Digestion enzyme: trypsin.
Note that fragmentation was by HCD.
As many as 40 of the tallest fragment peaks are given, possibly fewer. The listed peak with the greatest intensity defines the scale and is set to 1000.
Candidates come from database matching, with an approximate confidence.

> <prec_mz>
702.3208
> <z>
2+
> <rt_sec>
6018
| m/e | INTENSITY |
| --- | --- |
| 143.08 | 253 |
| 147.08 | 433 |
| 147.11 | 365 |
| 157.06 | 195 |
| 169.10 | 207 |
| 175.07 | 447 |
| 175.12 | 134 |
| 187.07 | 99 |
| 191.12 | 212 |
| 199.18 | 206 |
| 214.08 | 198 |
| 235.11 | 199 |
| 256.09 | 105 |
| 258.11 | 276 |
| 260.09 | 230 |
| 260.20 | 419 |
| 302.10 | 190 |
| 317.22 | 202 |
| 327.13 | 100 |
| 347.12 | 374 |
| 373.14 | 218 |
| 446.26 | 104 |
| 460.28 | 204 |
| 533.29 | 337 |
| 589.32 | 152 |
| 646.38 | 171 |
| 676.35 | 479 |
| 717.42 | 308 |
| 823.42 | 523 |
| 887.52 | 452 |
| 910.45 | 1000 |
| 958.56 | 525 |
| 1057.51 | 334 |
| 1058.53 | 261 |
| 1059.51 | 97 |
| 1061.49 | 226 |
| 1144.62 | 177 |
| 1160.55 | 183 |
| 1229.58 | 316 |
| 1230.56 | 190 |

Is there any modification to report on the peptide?
No modifications to list.

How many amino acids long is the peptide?
It contains 13 residues.

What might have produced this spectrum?
SSGDFSFSEAELK
Posterior probability: 99%

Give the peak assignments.
147.08 is a2, 147.11 is y1, 157.06 is b2-H2O, 175.07 is b2, 214.08 is b3-H2O, 235.11 is int(FS), 260.09 is int(SGD), 260.20 is y2, 347.12 is b4, 460.28 is y4, 589.32 is y5, 676.35 is y6, 823.42 is y7, 910.45 is y8, 1057.51 is y9, 1229.58 is y11
Apparently also in the isolation window: AADDAAGLAISEGLK, charge 2, m/z 701.37; its peaks: 143.08 is b2, 258.11 is b3, 317.22 is y3, 373.14 is b4, 446.26 is y4, 533.29 is y5, 646.38 is y6, 717.42 is y7, 887.52 is y9, 958.56 is y10, 1144.62 is y12